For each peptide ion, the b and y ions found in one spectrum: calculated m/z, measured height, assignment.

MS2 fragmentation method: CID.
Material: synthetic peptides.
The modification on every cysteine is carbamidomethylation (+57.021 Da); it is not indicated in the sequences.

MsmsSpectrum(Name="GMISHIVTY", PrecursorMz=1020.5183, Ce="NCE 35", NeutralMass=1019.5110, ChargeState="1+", mzs=[526.24, 632.34, 639.33, 719.37, 738.40, 832.46, 839.44], intensities=[19, 6, 96, 7, 100, 2, 63], assignment=["b5", "y5", "b6", "y6", "b7", "y7", "b8"])

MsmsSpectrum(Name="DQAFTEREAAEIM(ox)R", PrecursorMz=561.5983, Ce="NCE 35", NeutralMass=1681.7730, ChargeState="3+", mzs=[244.09, 315.13, 318.16, 322.15, 424.70, 435.24, 462.20, 489.22, 496.25, 524.74, 564.28, 611.30, 624.78, 635.32, 681.32, 684.83, 706.36, 720.35, 754.84, 835.40], intensities=[19, 12, 1, 2, 2, 8, 5, 6, 5, 9, 1, 24, 8, 16, 1, 43, 4, 100, 3, 2], assignment=["b2", "b3", "y5^2", "y2", "b7^2", "y3", "b4", "b8^2", "y8^2", "b9^2", "y4", "y10^2", "b11^2", "y5", "b12^2", "y11^2", "y6", "y12^2", "b13^2", "y7"])

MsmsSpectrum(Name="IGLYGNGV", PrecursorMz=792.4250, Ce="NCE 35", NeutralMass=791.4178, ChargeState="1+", mzs=[284.20, 289.15, 346.17, 447.26, 504.28, 509.24, 618.32, 622.32, 675.35, 679.34], intensities=[17, 14, 6, 31, 26, 100, 60, 43, 43, 34], assignment=["b3", "y3", "y4", "b4", "b5", "y5", "b6", "y6", "b7", "y7"])

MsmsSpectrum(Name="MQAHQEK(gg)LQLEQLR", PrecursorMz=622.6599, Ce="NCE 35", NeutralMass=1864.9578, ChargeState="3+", mzs=[260.11, 288.20, 331.14, 393.73, 416.26, 450.27, 468.20, 484.22, 540.77, 545.30, 571.34, 596.26, 604.80, 635.86, 658.39, 661.34, 699.89, 725.30, 725.86, 768.42, 786.45, 789.89, 803.94, 846.43, 867.97, 899.53, 967.44, 1080.53], intensities=[10, 7, 4, 4, 18, 4, 8, 33, 52, 71, 11, 42, 64, 2, 100, 59, 2, 23, 24, 24, 64, 5, 35, 15, 5, 19, 10, 10], assignment=["b2", "y2", "b3", "y6^2", "y3", "y7^2", "b4", "b7^2", "b8^2", "y4", "y8^2", "b5", "b9^2", "y9^2", "y5", "b10^2", "y10^2", "b6", "b11^2", "y11^2", "y6", "b12^2", "y12^2", "b13^2", "y13^2", "y7", "b7", "b8"])

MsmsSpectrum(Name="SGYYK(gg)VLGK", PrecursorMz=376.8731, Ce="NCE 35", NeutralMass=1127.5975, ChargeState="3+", mzs=[145.06, 147.11, 159.11, 204.13, 208.65, 308.12, 317.22, 329.72, 357.17, 406.70, 411.25, 416.29, 463.24, 471.19, 491.75, 492.78, 521.29, 658.42, 713.33, 812.39], intensities=[11, 7, 6, 56, 6, 30, 100, 33, 31, 21, 66, 66, 24, 26, 3, 97, 14, 3, 11, 15], assignment=["b2", "y1", "y3^2", "y2", "y4^2", "b3", "y3", "y5^2", "b5^2", "b6^2", "y6^2", "y4", "b7^2", "b4", "b8^2", "y7^2", "y8^2", "y5", "b5", "b6"])

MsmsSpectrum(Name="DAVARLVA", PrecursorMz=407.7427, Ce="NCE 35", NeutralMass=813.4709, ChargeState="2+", mzs=[187.07, 189.12, 286.14, 302.21, 313.68, 314.71, 357.18, 363.22, 458.31, 513.28, 529.35, 626.36, 628.41, 725.43], intensities=[15, 3, 25, 2, 3, 16, 4, 100, 6, 3, 55, 13, 24, 17], assignment=["b2", "y2", "b3", "y3", "b6^2", "y6^2", "b4", "b7^2", "y4", "b5", "y5", "b6", "y6", "b7"])

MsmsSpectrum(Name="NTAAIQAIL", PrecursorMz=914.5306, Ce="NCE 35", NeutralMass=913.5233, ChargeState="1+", mzs=[358.17, 444.28, 471.26, 557.37, 599.31, 670.35, 783.44], intensities=[4, 4, 8, 3, 6, 40, 100], assignment=["b4", "y4", "b5", "y5", "b6", "b7", "b8"])

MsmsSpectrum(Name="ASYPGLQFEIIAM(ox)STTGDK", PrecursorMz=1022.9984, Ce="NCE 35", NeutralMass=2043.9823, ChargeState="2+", mzs=[420.21, 521.26, 526.77, 589.30, 608.29, 717.36, 728.85, 755.32, 785.40, 826.36, 862.43, 939.45, 943.96, 987.48, 993.47, 1052.53, 1106.55, 1181.57, 1219.64, 1290.67, 1328.64, 1437.71, 1456.70, 1524.74, 1569.78, 1626.80, 1723.86, 1898.88], intensities=[2, 2, 3, 1, 12, 2, 1, 10, 3, 21, 100, 12, 19, 2, 5, 6, 5, 6, 7, 6, 15, 3, 12, 2, 2, 1, 6, 1], assignment=["y4", "y5", "y10^2", "b6", "y6", "b7", "y13^2", "y7", "y14^2", "y8", "y16^2", "y9", "y17^2", "y18^2", "b9", "y10", "b10", "y11", "b11", "b12", "y12", "b13", "y13", "b14", "y14", "y15", "y16", "b18"])

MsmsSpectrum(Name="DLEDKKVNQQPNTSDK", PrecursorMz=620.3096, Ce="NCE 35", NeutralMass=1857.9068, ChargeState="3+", mzs=[225.61, 229.12, 349.17, 358.16, 395.19, 450.22, 459.22, 471.75, 473.19, 516.24, 535.78, 601.28, 629.82, 648.33, 661.32, 693.87, 751.38, 789.37, 799.39, 815.91, 856.91, 917.43, 942.49, 1070.55], intensities=[3, 16, 1, 7, 24, 8, 1, 16, 7, 4, 12, 5, 4, 1, 2, 15, 42, 100, 5, 64, 3, 3, 10, 12], assignment=["y4^2", "b2", "y3", "b3", "y7^2", "y4", "y8^2", "b8^2", "b4", "y9^2", "b9^2", "b5", "y11^2", "b11^2", "y6", "y12^2", "y13^2", "y7", "b14^2", "y14^2", "b15^2", "y8", "b8", "b9"])